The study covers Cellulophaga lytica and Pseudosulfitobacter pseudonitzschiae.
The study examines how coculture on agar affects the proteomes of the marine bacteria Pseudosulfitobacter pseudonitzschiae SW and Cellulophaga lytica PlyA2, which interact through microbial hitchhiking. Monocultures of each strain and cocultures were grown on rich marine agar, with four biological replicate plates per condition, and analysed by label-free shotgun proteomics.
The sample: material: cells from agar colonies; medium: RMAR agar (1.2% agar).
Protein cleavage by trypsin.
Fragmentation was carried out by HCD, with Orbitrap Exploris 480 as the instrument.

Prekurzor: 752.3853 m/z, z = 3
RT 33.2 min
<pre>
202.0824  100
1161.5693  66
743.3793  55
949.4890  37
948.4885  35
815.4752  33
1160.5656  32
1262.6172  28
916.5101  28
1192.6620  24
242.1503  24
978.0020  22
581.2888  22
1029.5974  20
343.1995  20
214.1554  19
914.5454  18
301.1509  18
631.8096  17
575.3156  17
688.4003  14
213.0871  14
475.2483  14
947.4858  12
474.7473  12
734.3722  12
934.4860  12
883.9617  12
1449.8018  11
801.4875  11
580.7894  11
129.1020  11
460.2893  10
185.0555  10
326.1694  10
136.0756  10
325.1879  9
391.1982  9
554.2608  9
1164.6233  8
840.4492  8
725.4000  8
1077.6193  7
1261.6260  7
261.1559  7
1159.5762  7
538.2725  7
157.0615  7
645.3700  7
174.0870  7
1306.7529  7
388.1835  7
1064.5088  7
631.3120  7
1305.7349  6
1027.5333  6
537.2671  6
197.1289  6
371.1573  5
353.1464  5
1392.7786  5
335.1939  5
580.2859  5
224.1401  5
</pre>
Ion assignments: {"y2 +NK": 261.1559, "y4 +AK": 460.2893, "y5 +D": 575.3156, "y6 +I": 688.4003, "y7 +L": 801.4875, "y8 +D": 916.5101, "y9 +I": 1029.5974, "y10 +Y": 1192.6620, "y11 +L": 1305.7349, "y12 +S": 1392.7786, "y13 +G": 1449.8018, "y13^2+": 725.4000, "y15^2+ +TE": 840.4492, "y16^2+ +S": 883.9617, "y17^2+ +T": 934.4860, "y18^2+ +S": 978.0020, "y19^2+ +V": 1027.5333, "b2 +SN": 202.0824, "b3 +V": 301.1509, "b4 +S": 388.1835, "y1-H2O": 129.1020, "b2-NH3": 185.0555, "b4-NH3": 371.1573, "a2": 174.0870, "Y immonium": 136.0756}
Ranked matches: {"SNVSTSTEGSLYIDLIDAKNK": 0.99}
PTMs: none | Molecular formula: C96H159N25O37 | Theoretical neutral mass: 2254.1329 Da | Error: +0.5 ppm | Backbone bonds with an ion: 16 of 20 | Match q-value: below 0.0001 | Protein match: DUF4136 domain-containing protein (Celly_0689, F0RBQ7) | Protein positions: 121-141 | Species: Cellulophaga lytica